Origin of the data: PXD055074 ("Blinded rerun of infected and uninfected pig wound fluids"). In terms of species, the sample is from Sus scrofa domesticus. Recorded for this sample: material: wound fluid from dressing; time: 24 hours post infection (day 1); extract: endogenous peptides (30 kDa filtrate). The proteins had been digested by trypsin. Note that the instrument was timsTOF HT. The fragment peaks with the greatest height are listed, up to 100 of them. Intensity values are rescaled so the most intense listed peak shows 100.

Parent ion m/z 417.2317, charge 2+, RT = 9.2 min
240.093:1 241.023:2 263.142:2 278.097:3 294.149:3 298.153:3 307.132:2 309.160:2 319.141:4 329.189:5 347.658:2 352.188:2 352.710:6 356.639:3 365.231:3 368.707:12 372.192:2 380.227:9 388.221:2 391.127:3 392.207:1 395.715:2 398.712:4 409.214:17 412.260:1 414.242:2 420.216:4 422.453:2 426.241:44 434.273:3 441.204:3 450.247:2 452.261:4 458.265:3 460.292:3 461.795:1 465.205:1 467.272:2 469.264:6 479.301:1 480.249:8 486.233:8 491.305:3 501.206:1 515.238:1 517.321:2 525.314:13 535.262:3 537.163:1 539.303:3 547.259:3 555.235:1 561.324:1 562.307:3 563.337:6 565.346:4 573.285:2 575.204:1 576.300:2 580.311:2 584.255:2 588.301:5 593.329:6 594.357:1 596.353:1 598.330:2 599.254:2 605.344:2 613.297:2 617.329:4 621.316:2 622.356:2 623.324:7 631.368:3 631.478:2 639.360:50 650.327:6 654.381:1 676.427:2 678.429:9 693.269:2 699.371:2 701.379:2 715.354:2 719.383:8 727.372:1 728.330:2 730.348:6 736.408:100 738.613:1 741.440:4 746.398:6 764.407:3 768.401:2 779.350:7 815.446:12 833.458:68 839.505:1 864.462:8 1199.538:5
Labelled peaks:
* 329.189 = y3
* 426.241 = y4
* 525.314 = y5
* 639.360 = y6
* 736.408 = y7
* 368.707 = y7++
* 309.160 = b3
* 562.307 = b6
* 409.214 = y4-NH3
* 719.383 = y7-NH3
* 833.458 = prec
Sequence: PPNVPGPR
Confidence: confident
Modified residues: none | Calculated mass: 832.4555 Da | Precursor mass error: -8.0 ppm | Share of listed intensity explained: 54% | Cleavages seen: 6 of 7 | Measured neutral mass: 832.449 Da | Cleavage: one end was not made by the enzyme